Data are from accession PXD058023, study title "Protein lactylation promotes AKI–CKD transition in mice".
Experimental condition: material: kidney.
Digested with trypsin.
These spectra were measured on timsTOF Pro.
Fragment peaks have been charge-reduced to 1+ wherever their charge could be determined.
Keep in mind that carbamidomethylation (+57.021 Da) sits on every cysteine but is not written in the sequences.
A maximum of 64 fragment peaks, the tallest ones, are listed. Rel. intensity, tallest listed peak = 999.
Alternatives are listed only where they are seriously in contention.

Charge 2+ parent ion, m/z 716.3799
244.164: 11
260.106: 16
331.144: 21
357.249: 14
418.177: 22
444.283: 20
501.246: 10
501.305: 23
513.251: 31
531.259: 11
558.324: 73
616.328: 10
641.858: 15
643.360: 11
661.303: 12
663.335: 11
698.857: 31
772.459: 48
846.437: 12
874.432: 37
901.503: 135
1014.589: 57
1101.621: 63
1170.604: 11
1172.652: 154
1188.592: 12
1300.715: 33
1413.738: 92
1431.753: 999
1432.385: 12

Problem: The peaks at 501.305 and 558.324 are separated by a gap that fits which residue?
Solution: Measured gap 57.019 versus residue mass 57.021: a match to glycine (G).

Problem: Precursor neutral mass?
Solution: It comes to 1430.745 Da, via (m/z − 1.00728) × 2.

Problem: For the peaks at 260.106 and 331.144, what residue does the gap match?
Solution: The gap comes to 71.038. The residue that fits is alanine (A), residue mass 71.037.

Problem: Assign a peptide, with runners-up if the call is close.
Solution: MQASIEK[+86.0368]GGSLPK 90%

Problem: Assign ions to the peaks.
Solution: 244.164 y2, 357.249 y3, 444.283 y4, 501.305 y5, 558.324 y6, 772.459 y7, 901.503 y8, 1014.589 y9, 1101.621 y10, 1172.652 y11, 1300.715 y12, 260.106 b2, 331.144 b3, 418.177 b4, 531.259 b5, 874.432 b7, 1188.592 b11, 641.858 y12-H2O^2, 513.251 b5-H2O, 846.437 a7, 1431.753 parent

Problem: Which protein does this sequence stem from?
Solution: Nucleophosmin (Npm1, Q61937), residues 249 to 261.

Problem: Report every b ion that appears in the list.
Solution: b2, b3, b4, b5, b7 and b11.

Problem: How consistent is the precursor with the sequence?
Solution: The m/z should be 716.3792 in theory, so the error is +0.9 ppm.